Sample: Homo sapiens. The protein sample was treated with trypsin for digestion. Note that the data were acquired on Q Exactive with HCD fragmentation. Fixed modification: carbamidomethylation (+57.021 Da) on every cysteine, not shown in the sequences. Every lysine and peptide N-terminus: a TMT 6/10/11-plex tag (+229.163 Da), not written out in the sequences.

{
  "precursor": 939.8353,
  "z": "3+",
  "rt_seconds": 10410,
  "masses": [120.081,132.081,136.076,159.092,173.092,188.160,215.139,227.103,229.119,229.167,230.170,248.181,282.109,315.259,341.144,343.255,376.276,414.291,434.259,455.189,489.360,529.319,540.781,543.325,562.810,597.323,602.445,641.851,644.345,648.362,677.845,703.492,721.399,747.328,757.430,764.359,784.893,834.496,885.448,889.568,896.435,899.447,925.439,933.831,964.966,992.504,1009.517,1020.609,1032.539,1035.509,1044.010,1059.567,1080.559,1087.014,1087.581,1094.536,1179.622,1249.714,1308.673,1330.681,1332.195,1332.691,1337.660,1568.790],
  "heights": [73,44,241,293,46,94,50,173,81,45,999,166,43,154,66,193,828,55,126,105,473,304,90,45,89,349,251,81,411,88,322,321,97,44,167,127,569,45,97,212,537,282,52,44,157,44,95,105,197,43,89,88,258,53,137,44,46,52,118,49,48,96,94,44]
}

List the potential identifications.
LADDLYRYDVDTQMWTILK
Match confidence: 0.99
Could also be: none

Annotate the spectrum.
| m/z | ion |
|---|---|
| 230.170 | intact tag |
| 376.276 | y1+ |
| 784.893 | b11++ |
| 489.360 | y2+ |
| 644.345 | b4+ |
| 677.845 | b9++ |
| 703.492 | y4+ |
| 529.319 | b3+ |
| 159.092 | Imm-W |
| 899.447 | b13++ |
| 602.445 | y3+ |
| 136.076 | Imm-Y |
| 889.568 | y5+ |
| 343.255 | b1+ |
| 757.430 | b5+ |
| 964.966 | b14++ |
| 315.259 | a1+ |
| 1087.581 | y15++ |
| 1020.609 | y6+ |
| 1337.660 | b9-NH3+ |
| 1059.567 | b7-NH3+ |
| 229.119 | internal-DL |
| 414.291 | b2+ |
| 1249.714 | y8+ |
| 215.139 | internal-TI |
| 1568.790 | b11+ |
| 933.831 | p-H2O+++ |

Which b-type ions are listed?
b1, b2, b3, b4, b5, b9, b11, b13 and b14.

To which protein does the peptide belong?
Attractin (ATRN, O75882), residues 530 to 548.

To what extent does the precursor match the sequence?
From the calculated m/z, 939.8348, an error of +0.6 ppm follows.

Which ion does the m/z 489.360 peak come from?
Peak at m/z 489.360, assigned y2+: the last 2 residues (LK), charge 1+.